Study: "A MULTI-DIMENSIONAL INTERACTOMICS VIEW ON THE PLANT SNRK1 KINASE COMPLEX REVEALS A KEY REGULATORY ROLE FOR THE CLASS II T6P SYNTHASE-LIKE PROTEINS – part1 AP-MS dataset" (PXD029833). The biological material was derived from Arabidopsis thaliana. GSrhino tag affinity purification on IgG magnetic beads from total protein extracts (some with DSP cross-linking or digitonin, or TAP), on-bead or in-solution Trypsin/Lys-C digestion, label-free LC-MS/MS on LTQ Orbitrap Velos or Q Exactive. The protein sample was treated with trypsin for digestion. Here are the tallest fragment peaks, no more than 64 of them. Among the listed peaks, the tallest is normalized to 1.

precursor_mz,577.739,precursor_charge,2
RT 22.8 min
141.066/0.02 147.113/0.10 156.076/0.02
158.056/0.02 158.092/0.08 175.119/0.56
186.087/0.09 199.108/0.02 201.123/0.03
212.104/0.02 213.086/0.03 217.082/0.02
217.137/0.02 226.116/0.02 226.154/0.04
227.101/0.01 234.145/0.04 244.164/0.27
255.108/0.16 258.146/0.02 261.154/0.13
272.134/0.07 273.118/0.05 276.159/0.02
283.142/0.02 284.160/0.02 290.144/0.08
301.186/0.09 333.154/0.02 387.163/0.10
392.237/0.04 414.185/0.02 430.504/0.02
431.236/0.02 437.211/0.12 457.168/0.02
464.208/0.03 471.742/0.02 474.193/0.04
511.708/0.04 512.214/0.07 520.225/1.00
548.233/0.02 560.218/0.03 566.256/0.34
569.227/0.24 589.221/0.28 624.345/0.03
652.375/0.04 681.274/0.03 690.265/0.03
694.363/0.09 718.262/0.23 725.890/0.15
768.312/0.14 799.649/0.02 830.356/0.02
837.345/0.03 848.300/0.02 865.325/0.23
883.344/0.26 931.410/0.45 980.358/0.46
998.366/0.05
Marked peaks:
  175.119 y1
  290.144 y2
  437.211 y3
  566.256 y4
  681.274 y5
  768.312 y6
  883.344 y7
  520.225 y8++
  272.134 b2
  387.163 b3
  474.193 b4
  589.221 b5
  718.262 b6
  865.325 b7
  980.358 b8
  158.092 y1-NH3
  273.118 y2-NH3
  511.708 y8-NH3++
  255.108 b2-NH3
  457.168 b4-NH3
  848.300 b7-NH3
  690.265 a6
  569.227 precursor-NH3++
Candidate sequences:
- DRDSDEFDR (confidence 0.99)
Calculated monoisotopic mass: 1153.4636 Da | Share of listed intensity explained: 67% | Bond coverage: 8 of 8 | Residues the ladder does not order: none